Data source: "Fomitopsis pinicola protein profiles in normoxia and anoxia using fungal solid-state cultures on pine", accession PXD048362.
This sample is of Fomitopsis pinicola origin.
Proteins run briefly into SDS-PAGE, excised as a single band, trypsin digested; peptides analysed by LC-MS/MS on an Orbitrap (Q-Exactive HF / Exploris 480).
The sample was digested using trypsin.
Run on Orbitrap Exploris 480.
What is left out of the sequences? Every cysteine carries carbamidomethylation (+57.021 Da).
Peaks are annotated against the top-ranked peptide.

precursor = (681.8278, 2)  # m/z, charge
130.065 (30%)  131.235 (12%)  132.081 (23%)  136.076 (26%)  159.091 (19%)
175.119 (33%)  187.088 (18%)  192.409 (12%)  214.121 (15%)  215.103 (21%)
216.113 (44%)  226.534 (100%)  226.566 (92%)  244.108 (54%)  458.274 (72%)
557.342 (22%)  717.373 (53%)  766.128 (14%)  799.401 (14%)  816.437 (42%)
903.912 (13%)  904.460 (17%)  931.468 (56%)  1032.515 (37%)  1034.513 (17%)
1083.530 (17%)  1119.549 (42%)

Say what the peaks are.
175.119 y1 +R, 458.274 y4 +PVS, 557.342 y5 +V, 717.373 y6 +C, 816.437 y7 +V, 931.468 y8 +D, 1032.515 y9 +T, 1119.549 y10 +S, 244.108 b2 +GW, 216.113 a2, 215.103 internal DV, 159.091 W immonium

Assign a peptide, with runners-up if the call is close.
- GWSTDVCVPVSR (confidence 99%)